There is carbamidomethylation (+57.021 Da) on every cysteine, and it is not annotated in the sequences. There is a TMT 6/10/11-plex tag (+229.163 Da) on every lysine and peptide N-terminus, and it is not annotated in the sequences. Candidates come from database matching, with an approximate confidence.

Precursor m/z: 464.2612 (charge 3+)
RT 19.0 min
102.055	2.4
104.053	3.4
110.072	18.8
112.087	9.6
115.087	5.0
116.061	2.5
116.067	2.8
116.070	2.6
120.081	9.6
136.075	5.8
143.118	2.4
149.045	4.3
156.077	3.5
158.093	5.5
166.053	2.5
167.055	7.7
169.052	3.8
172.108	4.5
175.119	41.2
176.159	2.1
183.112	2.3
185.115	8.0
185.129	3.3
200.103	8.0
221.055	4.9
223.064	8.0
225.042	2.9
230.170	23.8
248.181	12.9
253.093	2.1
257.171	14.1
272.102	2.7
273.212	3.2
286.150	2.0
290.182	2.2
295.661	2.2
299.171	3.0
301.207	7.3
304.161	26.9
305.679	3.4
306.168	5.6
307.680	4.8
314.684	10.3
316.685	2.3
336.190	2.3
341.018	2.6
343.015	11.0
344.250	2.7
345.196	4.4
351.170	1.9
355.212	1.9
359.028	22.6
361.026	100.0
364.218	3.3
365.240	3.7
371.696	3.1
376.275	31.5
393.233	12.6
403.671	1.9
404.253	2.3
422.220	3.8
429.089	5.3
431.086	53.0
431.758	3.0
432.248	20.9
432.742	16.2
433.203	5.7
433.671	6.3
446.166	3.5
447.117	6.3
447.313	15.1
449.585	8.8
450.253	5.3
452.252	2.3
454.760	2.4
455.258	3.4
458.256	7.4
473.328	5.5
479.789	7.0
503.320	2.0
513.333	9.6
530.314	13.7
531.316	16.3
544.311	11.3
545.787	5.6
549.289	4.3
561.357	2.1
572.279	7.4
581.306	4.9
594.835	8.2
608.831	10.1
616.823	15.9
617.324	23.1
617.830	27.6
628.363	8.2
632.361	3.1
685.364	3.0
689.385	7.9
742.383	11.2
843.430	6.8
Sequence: AMVTGLREER
Posterior probability: 0.99
Modified residues: only the fixed ones; Molecular formula: C55[13C]4H104N17[15N]O18S; Mass error: +1.2 ppm; Matched intensity: 29%; Source protein: Probable membrane transporter protein (DQK91_15415, A0A6P1ZDS7); Species: Oceanidesulfovibrio marinus; Order not fixed by the main ion series: L6-R7
What each peak is:
| m/z | ion |
|---|---|
| 175.119 | y1 |
| 304.161 | y2 |
| 230.170 | whole tag |
| 432.248 | b2 |
| 531.316 | b3 |
| 544.311 | b8++ |
| 742.383 | y6-NH3 |
| 608.831 | b9++ |
| 112.087 | immonium R-NH3 |
| 689.385 | b5 |
| 572.279 | y4-NH3 |
| 458.256 | precursor-H2O+++ |
| 301.207 | b1 |
| 479.789 | b7++ |
| 843.430 | y7-NH3 |
| 433.203 | y3 |
| 545.787 | y9++ |
| 158.093 | y1-NH3 |
| 422.220 | y7-NH3++ |
| 104.053 | immonium M |
| 273.212 | a1 |
| 632.361 | b4 |
| 371.696 | y6-NH3++ |
| 685.364 | y5-NH3 |
| 102.055 | immonium E |
| 404.253 | a2 |
| 286.150 | y2-H2O |
| 503.320 | a3 |

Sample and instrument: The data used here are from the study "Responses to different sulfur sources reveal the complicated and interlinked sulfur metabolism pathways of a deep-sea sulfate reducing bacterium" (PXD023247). Species: Oceanidesulfovibrio marinus. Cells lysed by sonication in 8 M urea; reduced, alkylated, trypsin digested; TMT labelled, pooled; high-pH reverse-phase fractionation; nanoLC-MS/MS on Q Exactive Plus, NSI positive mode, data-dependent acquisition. Conditions of this sample: run type: fraction series; strain: CS1; material: cells. Protein digestion was performed with trypsin. Fragmentation: HCD; instrument: Q Exactive Plus.